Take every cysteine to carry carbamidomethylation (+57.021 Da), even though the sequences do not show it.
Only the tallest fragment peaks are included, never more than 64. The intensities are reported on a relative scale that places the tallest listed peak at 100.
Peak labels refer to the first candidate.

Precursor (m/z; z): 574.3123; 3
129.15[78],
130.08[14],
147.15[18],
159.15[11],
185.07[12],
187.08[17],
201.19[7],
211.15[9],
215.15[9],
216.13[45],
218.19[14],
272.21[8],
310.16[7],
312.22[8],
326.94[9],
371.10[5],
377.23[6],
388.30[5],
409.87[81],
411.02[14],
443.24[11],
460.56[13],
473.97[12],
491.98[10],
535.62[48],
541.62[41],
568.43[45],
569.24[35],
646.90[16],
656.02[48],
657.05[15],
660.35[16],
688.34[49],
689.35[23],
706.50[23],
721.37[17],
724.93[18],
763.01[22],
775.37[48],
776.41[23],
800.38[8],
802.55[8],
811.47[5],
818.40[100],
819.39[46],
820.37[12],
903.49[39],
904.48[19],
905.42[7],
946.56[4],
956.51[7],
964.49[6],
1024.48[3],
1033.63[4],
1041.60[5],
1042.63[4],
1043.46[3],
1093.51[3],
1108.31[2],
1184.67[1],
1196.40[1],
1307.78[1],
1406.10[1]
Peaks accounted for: 129.15 (y(1)-H2O) | 147.15 (y(1)) | 272.21 (b(2)) | 377.23 (y(3)) | 388.30 (b(7)++) | 409.87 (y(8)++) | 443.24 (b(8)-H2O++ or b(13)-H2O+++) | 473.97 (y(9)++) | 491.98 (b(9)-H2O++) | 568.43 (p-H2O+++) | 688.34 (b(6)) | 689.35 (b(6) M+1) | 721.37 (y(7)) | 775.37 (b(7)) | 776.41 (b(7) M+1) | 800.38 (y(8)-H2O) | 818.40 (y(8)) | 819.39 (y(8) M+1) | 903.49 (b(8)) | 904.48 (b(8) M+1) | 946.56 (y(9)) | 1033.63 (y(10))
Leading candidate: DRLGFVSKPSVSATEK
Est. probability: 99%
Formula: C75H125N21O25 | Precursor error: -0.3 ppm | Intensity explained: 54% | Protein match: RNA-binding protein 26 (Rbm26, Q6NZN0) | Position in protein: 676-691 | Protein's organism: Mus musculus | Precursor neutral mass: 1719.915 Da | Order not fixed by the main ion series: D1-R2, L3-V6, S10-A13, T14-E15

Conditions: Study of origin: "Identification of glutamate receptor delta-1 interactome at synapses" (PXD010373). The sample is from Mus musculus. The study maps proteins that bind the glutamate receptor delta-1 (GluD1) at developing synapses, to explain how it organises inhibitory synapses. GluD1 was immunoprecipitated from synaptic membrane fractions of postnatal day 15 mouse brains in three independent replicates, each compared with a control pull-down using total rabbit IgG. Sample details: strain: Swiss; material: brain synaptic membrane fraction; time: postnatal day 15; extract: immunoprecipitation, on-bead tryptic digest. Proteins were subjected to digestion with trypsin. Instrument: Orbitrap Fusion Lumos (fragmentation by HCD). Fragment masses are of low resolution, good to about 0.5 m/z.